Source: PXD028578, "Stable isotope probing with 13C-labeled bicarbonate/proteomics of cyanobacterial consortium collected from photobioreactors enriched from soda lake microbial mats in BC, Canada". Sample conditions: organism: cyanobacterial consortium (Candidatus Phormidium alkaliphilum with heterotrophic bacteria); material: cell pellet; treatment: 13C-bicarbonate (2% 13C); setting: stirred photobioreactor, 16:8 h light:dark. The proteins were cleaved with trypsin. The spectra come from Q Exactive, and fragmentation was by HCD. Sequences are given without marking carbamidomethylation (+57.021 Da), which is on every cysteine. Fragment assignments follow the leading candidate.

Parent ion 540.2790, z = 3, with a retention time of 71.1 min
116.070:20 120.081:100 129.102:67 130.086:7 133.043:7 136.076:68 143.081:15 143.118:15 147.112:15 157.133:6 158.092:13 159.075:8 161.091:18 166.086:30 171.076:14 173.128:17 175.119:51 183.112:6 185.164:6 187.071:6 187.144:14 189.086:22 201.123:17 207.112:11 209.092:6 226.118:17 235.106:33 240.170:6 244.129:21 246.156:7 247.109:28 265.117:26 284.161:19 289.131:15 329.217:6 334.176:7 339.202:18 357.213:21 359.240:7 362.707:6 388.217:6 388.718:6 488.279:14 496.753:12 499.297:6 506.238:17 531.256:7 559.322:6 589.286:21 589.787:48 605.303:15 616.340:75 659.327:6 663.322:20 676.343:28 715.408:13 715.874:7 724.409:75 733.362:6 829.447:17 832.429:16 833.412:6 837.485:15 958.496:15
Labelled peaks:
| m/z | ion |
|---|---|
| 175.119 | y1 |
| 246.156 | y2 |
| 359.240 | y3 |
| 488.279 | y4 |
| 559.322 | y5 |
| 616.340 | y6 |
| 715.408 | y7 |
| 829.447 | y8 |
| 958.496 | y9 |
| 659.327 | y12++ |
| 715.874 | y13++ |
| 189.086 | b2 |
| 158.092 | y1-NH3 |
| 171.076 | b2-H2O |
| 284.161 | b3-H2O |
| 161.091 | a2 |
| 133.043 | Imm-C(cam) |
Best candidate: STLACKENVGAEIAR (prob. 99%)
PTMs: only the fixed ones
Molecular formula: C66H115N21O24S
Precursor mass error: +0.4 ppm
Intensity explained: 25%
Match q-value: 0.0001
Observed mass: 1617.815 Da
Residues whose order the peaks leave open: S1-T2, A4-K6